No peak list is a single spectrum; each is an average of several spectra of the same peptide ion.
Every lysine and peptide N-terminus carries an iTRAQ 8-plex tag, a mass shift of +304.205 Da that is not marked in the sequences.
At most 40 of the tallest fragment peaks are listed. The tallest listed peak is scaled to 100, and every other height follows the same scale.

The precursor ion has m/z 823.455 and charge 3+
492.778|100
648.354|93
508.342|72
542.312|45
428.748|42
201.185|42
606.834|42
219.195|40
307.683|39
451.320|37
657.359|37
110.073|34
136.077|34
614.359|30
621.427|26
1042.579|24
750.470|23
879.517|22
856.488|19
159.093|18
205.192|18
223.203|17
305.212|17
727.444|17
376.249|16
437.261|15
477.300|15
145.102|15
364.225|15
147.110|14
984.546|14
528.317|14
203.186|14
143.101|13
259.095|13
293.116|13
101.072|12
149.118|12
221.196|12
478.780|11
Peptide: ATHIEQVETLYEELGK
Confidence: 99%
Molecular formula: C96[13C]14H178N26[15N]2O35 | Calculated monoisotopic mass: 2467.3420 Da | Protein: UPF0250 protein YbeD (ybeD, P0A8J4) | Protein positions: 64-79 | Species: Escherichia coli
Fragment ions: imm. Q = 101.072; imm. H = 110.073; imm. Y = 136.077; int EE = 259.095; int YE = 293.116; whole tag = 305.212; b3++ = 307.683; b4++ = 364.225; b1 = 376.249; b5++ = 428.748; y1 = 451.320; b2 = 477.300; b6++ = 492.778; y2 = 508.342; b7++ = 542.312; b8++ = 606.834; b3 = 614.359; y3 = 621.427; b9-H2O++ = 648.354; b9++ = 657.359; b4 = 727.444; y4 = 750.470; b5 = 856.488; y5 = 879.517; b6 = 984.546; y6 = 1042.579

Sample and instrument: The biological material was derived from Escherichia coli. MS/MS fragmentation: HCD.